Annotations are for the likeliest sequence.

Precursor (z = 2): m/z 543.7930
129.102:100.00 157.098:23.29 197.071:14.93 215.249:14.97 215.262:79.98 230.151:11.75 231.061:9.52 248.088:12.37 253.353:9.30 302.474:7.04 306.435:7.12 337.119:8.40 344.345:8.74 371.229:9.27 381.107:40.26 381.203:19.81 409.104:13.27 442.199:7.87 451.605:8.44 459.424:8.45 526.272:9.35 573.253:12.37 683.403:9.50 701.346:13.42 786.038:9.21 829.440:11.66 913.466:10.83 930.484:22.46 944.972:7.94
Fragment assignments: 248.088 -> y2 +ND | 573.253 -> y5 +PDL | 701.346 -> y6 +K | 829.440 -> y7 +K | 930.484 -> y8 +T | 157.098 -> b2 +GV | 231.061 -> y2-NH3 | 913.466 -> y8-NH3 | 129.102 -> a2 | 230.151 -> a3
First choice: GVTKKPDLND
Probability: 99%
Modified residues: none
Calculated mass: 1085.5717 Da
Precursor error: -0.2 ppm
Explained intensity: 44%
Source protein: Cytochrome b6-f complex subunit 4 (petD, P56774)
Protein positions: 2-11
Protein's organism: Arabidopsis thaliana
Observed mass: 1085.571 Da
Order not shown by the fragments: G1-V2, P6-L8, N9-D10

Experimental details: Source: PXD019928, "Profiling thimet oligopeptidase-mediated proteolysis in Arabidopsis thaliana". This one is from Arabidopsis thaliana. Experimental condition: strain: Col-0; material: leaf (rosette); time: 6 weeks; extract: TCA/acetone extract, SCX peptide enrichment. Proteins were proteolysed with trypsin. Instrument used: Q Exactive HF-X.